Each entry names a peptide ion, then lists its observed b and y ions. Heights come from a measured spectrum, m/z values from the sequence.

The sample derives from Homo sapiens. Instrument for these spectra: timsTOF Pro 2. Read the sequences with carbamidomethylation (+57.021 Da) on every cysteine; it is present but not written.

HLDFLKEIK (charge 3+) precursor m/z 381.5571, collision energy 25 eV
251.150 : 3005 [b2+]
260.197 : 3037 [y2+]
366.177 : 5000 [b3+]
389.239 : 5615 [y3+]
389.247 : 3406 [y6++]
442.237 : 3281 [b7++]
446.761 : 4326 [y7++]
513.246 : 3098 [b4+]
517.334 : 10000 [y4+]
626.330 : 4817 [b5+]
630.419 : 9600 [y5+]
754.425 : 2301 [b6+]
883.467 : 3066 [b7+]
892.514 : 1687 [y7+]

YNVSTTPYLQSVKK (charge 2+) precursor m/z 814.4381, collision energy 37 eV
278.114 : 5981 [b2+]
377.182 : 6606 [b3+]
464.214 : 6963 [b4+]
565.262 : 8306 [b5+]
666.309 : 3660 [b6+]
702.451 : 3481 [y6+]
763.362 : 10000 [b7+]
962.567 : 5269 [y8+]
1063.615 : 5894 [y9+]
1164.662 : 3928 [y10+]
1251.694 : 5806 [y11+]

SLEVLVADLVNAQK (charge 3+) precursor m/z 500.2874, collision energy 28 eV
330.166 : 6455 [b3+]
346.208 : 5771 [y3+]
429.234 : 5371 [b4+]
460.251 : 4744 [y4+]
479.272 : 10000 [y9++]
542.318 : 4744 [b5+]
559.320 : 2629 [y5+]
641.387 : 3601 [b6+]
672.404 : 3772 [y6+]
787.431 : 5601 [y7+]
827.451 : 3428 [b8+]
858.468 : 4629 [y8+]
957.536 : 3030 [y9+]
1169.689 : 2800 [y11+]